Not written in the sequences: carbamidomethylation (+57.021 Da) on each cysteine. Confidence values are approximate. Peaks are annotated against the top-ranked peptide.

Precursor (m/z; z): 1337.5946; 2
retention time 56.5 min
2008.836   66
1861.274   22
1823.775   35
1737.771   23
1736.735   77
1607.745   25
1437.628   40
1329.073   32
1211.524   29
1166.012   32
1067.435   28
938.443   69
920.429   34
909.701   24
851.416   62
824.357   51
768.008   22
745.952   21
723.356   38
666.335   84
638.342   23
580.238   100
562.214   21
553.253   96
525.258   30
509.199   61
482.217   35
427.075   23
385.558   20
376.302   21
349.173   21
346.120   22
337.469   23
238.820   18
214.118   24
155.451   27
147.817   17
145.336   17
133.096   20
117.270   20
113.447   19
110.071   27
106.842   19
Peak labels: y3 +SDK (349.173) | y4 +C (509.199) | y5 +A (580.238) | y7 +MI (824.357) | y9 +QD (1067.435) | y12 +QEI (1437.628) | y15 +PSD (1736.735) | y16 +S (1823.775) | y18 +GQ (2008.836) | b2 +NV (214.118) | b4 +MH (482.217) | b5 +A (553.253) | b6 +L (666.335) | b7 +G (723.356) | b8 +Q (851.416) | b9 +S (938.443) | b15 (1607.745) | b9-H2O (920.429) | a5 (525.258) | a6 (638.342) | parent-NH3++ (1329.073) | immonium H (110.071)
Leading candidate: NVMHALGQSPSDQEIQDMIACSDK
How sure: confident, 99%
Mods: only the fixed ones
Chemical formula: C108H176N32O41S3
Intensity explained: 70%
From protein: Calmodulin-like isoform X1 (LOC116309065, A0A6P8J5S5)
Position in protein: 72-95
Order taken from the database: N1-V2, M3-H4, P10-D12, Q13-I15, Q16-D17, M18-I19, S22-K24

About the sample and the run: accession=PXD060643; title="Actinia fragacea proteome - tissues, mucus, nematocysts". The material is from Actinia fragacea. The proteins had been digested by trypsin. Instrument = Q Exactive HF.